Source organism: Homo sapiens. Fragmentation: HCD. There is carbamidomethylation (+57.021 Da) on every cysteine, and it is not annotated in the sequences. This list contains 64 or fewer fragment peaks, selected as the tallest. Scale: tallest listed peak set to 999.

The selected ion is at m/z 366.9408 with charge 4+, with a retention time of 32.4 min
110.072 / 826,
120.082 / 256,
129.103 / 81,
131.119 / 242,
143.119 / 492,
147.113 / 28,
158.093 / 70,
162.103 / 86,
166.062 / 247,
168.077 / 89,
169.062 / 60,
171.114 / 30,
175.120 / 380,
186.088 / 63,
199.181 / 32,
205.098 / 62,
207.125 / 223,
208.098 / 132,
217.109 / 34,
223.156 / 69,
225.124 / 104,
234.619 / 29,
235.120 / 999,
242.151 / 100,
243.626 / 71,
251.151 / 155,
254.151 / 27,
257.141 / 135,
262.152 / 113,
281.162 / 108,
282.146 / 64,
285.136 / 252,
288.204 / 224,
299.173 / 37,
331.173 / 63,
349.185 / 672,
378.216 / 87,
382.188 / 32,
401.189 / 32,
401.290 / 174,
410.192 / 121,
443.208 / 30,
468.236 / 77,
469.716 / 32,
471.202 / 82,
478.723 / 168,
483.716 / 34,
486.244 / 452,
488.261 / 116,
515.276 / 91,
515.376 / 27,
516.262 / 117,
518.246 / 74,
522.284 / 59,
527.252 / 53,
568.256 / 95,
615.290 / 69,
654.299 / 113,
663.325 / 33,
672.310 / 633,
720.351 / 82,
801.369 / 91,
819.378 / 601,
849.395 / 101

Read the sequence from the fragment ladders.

Precursor m/z = 366.9408, charge = 4+, neutral mass = 1463.734 Da.

For the y series, read from the C-terminus and start from water plus a proton (19.018):
y1 175.120: +156.102 = R
y2 262.152: +87.032 = S
y3 349.185: +87.033 = S
y4 486.244: +137.059 = H
y5 615.290: +129.046 = E
y6 672.310: +57.020 = G
y7 819.378: +147.068 = F
The last y ion falls 645.36 short of MH+, which corresponds to an unassigned stretch

With a proton (1.007) as the starting point, the b ladder from the N-terminus reads:
b2 242.151: +241.144 = maybe L/I + Q; order not shown
b3 299.173: +57.022 = G

b 299.173 plus y 819.378 differs from the neutral mass plus two protons by 347.20 = an unassigned stretch

These steps get as far as [gap 241.144]G[gap 347.20]FGEHSSR, leaving the gaps open.

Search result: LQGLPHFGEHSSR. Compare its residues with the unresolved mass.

241.144 = LQ (calculated 241.143)
347.20 = LPH (calculated 347.196)
The peptide's calculated mass is 1463.727 Da.

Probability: 99%
Marked peaks: 175.120 (y1); 262.152 (y2); 349.185 (y3); 486.244 (y4); 243.626 (y4++); 615.290 (y5); 672.310 (y6); 819.378 (y7); 410.192 (y7++); 478.723 (y8++); 527.252 (y9++); 242.151 (b2); 299.173 (b3); 158.093 (y1-NH3); 331.173 (y3-H2O); 468.236 (y4-H2O); 234.619 (y4-H2O++); 654.299 (y6-H2O); 801.369 (y7-H2O); 401.189 (y7-H2O++); 469.716 (y8-H2O++); 518.246 (y9-H2O++); 225.124 (b2-NH3); 281.162 (b3-H2O); 282.146 (b3-NH3); 143.119 (internal-GL-CO); 171.114 (internal-GL); 186.088 (internal-QG); 205.098 (internal-FG); 207.125 (internal-PH-CO); 235.120 (internal-PH); 257.141 (internal-HF-CO); 285.136 (internal-HF); 382.188 (internal-PHF); 471.202 (internal-HFGE); 568.256 (internal-PHFGE); 110.072 (imm(H)); 120.082 (imm(F))